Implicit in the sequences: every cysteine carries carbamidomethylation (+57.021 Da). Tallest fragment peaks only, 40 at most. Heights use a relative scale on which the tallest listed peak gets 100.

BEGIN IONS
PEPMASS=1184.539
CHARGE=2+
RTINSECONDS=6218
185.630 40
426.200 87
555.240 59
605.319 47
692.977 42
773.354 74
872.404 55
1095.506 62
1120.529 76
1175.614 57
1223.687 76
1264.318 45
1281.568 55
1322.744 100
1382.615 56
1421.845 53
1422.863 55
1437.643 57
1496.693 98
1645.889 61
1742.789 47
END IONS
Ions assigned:
605.319	y5
1095.506	y10
1281.568	y11
1382.615	y12
1496.693	y13
1742.789	y15
426.200	b4
555.240	b5
773.354	b7
872.404	b8
1120.529	y20-NH3++
Proposed peptides: {"[Gln->pyro-Glu]-QDKAEAFVNTWSSMGQETVEK": "high, 90%"}
Elemental formula: C102H154N26O37S
Matched intensity: 55%
Backbone bonds with an ion: 9 of 20
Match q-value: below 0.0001
Protein match: COMM domain-containing protein 10 (COMMD10, Q9Y6G5)
Protein positions: 103-123
Observed mass: 2367.063 Da

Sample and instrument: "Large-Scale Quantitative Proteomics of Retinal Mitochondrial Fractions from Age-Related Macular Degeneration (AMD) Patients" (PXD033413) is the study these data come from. Species: Homo sapiens. Conditions of this sample: material: retinal pigment epithelium, organelle-enriched fraction; clinical group: early AMD (Minnesota Grading System stage 2). The peptides result from digestion with trypsin. Spectrometer: Orbitrap Fusion Lumos.